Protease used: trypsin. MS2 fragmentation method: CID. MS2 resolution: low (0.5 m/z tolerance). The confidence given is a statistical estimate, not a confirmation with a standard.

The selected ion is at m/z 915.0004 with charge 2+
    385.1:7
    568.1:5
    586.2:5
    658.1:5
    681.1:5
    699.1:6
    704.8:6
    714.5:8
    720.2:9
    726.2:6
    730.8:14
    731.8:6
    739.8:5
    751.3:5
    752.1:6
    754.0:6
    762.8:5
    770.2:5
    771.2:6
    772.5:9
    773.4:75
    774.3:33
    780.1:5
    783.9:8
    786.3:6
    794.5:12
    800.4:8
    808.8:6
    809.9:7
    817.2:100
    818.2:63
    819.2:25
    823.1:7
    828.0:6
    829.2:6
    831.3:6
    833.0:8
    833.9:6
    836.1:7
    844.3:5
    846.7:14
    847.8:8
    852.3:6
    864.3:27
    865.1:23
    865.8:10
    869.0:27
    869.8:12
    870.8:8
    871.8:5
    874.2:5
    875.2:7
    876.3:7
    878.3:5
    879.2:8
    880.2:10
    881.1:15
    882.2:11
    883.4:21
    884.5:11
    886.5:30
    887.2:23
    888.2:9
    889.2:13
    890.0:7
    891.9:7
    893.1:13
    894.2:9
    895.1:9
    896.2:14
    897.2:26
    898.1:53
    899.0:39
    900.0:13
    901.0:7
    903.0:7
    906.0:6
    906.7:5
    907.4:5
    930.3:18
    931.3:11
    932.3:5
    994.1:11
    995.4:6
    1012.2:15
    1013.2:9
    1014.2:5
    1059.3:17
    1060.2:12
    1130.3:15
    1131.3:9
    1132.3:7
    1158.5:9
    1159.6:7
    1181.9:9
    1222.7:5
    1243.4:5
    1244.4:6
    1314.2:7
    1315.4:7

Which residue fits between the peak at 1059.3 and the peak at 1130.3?
Gap: 71.0 | Match: alanine (A) | Residue mass: 71.0

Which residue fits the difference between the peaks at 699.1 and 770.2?
Taking the difference yields 71.1, in agreement with alanine (A), residue mass 71.0.

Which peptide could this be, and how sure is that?
SAQDIALAELPPTHPIR
Confidence: 99%
Alternative assignments: n/a

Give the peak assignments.
y3 at 385.1 | b6-H2O at 568.1 | b6 at 586.2 | b7-H2O at 681.1 | b7 at 699.1 | y6 at 720.2 | b8-H2O at 752.1 | b8 at 770.2 | y7 at 817.2 | y7 13C at 818.2 | b9-H2O at 881.1 | y8 at 930.3 | y8 13C at 931.3 | b10 at 1012.2 | b10 13C at 1013.2 | y9 at 1059.3 | y9 13C at 1060.2 | y10 at 1130.3 | y10 13C at 1131.3 | y11 at 1243.4

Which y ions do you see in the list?
y3, y6, y7, y8, y9, y10 and y11.